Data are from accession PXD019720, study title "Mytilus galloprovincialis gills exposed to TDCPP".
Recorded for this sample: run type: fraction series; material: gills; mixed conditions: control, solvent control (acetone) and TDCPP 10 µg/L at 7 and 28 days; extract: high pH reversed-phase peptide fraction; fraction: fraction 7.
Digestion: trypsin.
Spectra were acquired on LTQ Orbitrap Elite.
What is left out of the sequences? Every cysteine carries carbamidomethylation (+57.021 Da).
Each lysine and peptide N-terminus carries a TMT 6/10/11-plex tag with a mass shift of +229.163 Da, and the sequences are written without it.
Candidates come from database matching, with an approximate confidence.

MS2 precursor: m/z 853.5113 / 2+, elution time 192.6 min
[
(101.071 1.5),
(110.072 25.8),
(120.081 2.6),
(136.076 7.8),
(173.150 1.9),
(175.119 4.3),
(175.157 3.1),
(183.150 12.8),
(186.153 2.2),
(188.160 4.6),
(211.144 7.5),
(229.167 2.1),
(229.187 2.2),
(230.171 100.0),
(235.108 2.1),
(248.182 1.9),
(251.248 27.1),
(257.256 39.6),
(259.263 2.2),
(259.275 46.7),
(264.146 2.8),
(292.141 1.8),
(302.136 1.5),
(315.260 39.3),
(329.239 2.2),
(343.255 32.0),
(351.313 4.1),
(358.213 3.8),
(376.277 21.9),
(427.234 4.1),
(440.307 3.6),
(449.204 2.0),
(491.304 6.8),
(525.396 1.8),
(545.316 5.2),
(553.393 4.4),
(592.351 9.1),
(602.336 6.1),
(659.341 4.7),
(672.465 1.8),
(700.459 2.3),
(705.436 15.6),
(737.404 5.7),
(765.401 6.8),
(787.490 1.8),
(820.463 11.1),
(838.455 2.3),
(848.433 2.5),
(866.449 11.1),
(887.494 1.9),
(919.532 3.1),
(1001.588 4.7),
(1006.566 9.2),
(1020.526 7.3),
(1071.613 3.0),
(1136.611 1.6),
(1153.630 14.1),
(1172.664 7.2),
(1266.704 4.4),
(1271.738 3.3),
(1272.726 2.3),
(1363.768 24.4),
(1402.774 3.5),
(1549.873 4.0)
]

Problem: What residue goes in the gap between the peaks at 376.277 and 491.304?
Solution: The residue matching the gap of 115.027 is aspartate (D), residue mass 115.027.

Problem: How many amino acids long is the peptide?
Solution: Number of residues: 11.

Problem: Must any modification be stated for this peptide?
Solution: Nope.

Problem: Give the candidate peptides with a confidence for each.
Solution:
1. IPIFSVDLTDK	almost certain

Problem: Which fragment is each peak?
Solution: 120.081 -> imm. F | 230.171 -> whole tag | 302.136 -> int. SVD | 315.260 -> a1 | 343.255 -> b1 | 358.213 -> int. PIF | 376.277 -> y1 | 440.307 -> b2 | 449.204 -> int. FSVD | 491.304 -> y2 | 525.396 -> a3 | 553.393 -> b3 | 592.351 -> y3 | 659.341 -> int. PIFSVD | 672.465 -> a4 | 700.459 -> b4 | 705.436 -> y4 | 787.490 -> b5 | 820.463 -> y5 | 919.532 -> y6 | 1001.588 -> b7 | 1006.566 -> y7 | 1136.611 -> y8-NH3 | 1153.630 -> y8 | 1363.768 -> y10
Probable second peptide in the scan: VTDGYTPGHMVTAIQQILTER, charge 3, m/z 853.79; its peaks: 175.119 -> y1 | 545.316 -> b3 | 602.336 -> b4 | 765.401 -> b5 | 866.449 -> b6 | 887.494 -> y7 | 1020.526 -> b8 | 1071.613 -> y9 | 1172.664 -> y10 | 1271.738 -> y11 | 1402.774 -> y12